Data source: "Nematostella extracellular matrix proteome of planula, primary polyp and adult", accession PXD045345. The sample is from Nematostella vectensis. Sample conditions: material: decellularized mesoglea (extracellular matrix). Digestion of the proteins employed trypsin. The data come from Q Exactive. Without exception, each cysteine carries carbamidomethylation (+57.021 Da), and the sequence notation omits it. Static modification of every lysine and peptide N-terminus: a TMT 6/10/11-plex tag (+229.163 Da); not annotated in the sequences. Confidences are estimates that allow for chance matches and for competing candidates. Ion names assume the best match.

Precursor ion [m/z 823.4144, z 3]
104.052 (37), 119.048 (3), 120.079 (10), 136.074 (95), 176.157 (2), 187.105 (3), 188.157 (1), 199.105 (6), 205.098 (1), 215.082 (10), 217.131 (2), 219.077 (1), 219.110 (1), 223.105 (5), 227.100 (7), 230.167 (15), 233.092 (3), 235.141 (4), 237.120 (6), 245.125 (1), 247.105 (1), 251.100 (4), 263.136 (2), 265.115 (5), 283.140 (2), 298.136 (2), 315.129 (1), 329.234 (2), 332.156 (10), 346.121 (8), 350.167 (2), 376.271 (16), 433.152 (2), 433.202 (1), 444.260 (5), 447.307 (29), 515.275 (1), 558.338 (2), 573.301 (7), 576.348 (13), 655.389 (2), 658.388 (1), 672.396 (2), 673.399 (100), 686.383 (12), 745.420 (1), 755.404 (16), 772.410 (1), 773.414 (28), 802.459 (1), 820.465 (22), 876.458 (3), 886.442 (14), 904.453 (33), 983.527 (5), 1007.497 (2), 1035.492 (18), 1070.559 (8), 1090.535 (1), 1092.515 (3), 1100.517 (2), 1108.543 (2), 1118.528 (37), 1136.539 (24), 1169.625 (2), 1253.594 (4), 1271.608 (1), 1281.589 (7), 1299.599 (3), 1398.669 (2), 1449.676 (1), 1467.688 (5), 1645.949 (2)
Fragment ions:
376.271,y1 +K
447.307,y2 +A
576.348,y3 +E
673.399,y4 +P
820.465,y5 +F
983.527,y6 +Y
1070.559,y7 +S
1169.625,y8 +V
329.234,b1 +V
444.260,b2 +D
573.301,b3 +E
686.383,b4 +L
773.414,b5 +S
904.453,b6 +M
1035.492,b7 +M
1136.539,b8 +T
1299.599,b9 +Y
1398.669,b10 +V
558.338,y3-H2O
655.389,y4-H2O
802.459,y5-H2O
755.404,b5-H2O
886.442,b6-H2O
1118.528,b8-H2O
1281.589,b9-H2O
1467.688,b11-H2O
658.388,a4
745.420,a5
876.458,a6
1007.497,a7
1108.543,a8
1271.608,a9
187.105,VS internal
199.105,PE-CO internal
205.098,MT-CO internal
215.082,MT-H2O internal
217.131,FP-CO internal
219.077,SM internal
223.105,SY-CO internal
227.100,PE internal
233.092,MT internal
235.141,YV-CO internal
237.120,TY-CO internal
245.125,FP internal
247.105,TY-H2O internal
251.100,SY internal
263.136,YV internal
265.115,TY internal
298.136,PEA internal
332.156,YVS-H2O internal
350.167,YVS internal
104.052,imm. M
120.079,imm. F
136.074,imm. Y
230.167,whole tag
Possible sequences:
1. VDELSMMTYVSYFPEAK [99%]
PTMs: only the fixed ones
Calculated monoisotopic mass: 2467.2421 Da
Explained intensity: 94%
Cleavages seen: 16 of 16
Protein: Calponin-homology (CH) domain-containing protein (NEMVEDRAFT_v1g239614, A7RNL3)
Protein's organism: Nematostella vectensis
Measured neutral mass: 2467.221 Da
Residues the ladder does not order: none